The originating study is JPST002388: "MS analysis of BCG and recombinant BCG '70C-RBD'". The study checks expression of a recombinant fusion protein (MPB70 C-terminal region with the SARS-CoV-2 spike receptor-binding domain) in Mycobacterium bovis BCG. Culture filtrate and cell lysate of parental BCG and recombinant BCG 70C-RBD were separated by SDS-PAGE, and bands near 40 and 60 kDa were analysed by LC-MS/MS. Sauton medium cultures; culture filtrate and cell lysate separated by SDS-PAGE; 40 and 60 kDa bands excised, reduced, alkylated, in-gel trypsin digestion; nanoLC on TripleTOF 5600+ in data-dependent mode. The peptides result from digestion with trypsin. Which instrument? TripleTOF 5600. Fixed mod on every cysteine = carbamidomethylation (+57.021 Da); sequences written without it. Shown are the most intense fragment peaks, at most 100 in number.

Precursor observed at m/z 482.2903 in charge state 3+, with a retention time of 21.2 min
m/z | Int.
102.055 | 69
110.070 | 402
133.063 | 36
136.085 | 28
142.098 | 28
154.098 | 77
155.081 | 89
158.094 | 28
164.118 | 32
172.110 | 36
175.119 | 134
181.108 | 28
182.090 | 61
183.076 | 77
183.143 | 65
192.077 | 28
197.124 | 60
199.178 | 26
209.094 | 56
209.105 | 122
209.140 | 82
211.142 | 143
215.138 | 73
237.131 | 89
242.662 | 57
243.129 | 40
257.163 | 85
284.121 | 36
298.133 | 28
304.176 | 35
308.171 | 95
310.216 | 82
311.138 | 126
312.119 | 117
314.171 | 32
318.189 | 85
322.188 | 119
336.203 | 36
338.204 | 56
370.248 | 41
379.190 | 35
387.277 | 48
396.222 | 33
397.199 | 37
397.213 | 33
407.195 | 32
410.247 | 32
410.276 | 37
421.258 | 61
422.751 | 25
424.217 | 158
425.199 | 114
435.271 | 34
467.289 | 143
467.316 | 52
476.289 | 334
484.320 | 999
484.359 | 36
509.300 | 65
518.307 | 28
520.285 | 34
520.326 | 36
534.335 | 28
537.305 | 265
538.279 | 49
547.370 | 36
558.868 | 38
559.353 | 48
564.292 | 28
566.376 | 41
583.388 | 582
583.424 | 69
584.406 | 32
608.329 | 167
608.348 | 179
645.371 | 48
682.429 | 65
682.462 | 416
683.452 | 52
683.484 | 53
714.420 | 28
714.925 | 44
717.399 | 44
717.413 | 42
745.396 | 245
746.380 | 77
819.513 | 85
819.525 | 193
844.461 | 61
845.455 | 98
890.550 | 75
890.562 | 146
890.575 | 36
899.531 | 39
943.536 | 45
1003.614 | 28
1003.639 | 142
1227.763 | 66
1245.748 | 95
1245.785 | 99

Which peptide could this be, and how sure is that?
QAELLAHVVPLVR
Confidence: firm

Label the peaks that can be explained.
175.12	y1 +R
387.28	y3 +LV
484.32	y4 +P
242.66	y4^2
583.39	y5 +V
682.46	y6 +V
819.53	y7 +H
410.28	y7^2
890.56	y8 +A
1003.64	y9 +L
558.87	y10^2 +L
1245.79	y11 +E
158.09	y1-NH3
257.16	y2-NH3
370.25	y3-NH3
467.29	y4-NH3
566.38	y5-NH3
1227.76	y11-H2O
182.09	b2-H2O
183.08	b2-NH3
311.14	b3-H2O
312.12	b3-NH3
424.22	b4-H2O
425.20	b4-NH3
537.31	b5-H2O
538.28	b5-NH3
608.35	b6-H2O
745.40	b7-H2O
746.38	b7-NH3
844.46	b8-H2O
845.46	b8-NH3
422.75	b8-H2O^2
943.54	b9-H2O
172.11	a2
476.29	parent-H2O^3
181.11	internal AH-CO
209.11	internal AH
209.14	internal HV-CO
211.14	internal PL
237.13	internal HV
308.17	internal AHV
310.22	internal VPL
314.17	internal AEL
322.19	internal LAH
336.20	internal HVV
421.26	internal LAHV
435.27	internal LLAH
102.06	imm. E
110.07	imm. H

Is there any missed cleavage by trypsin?
The peptide contains none.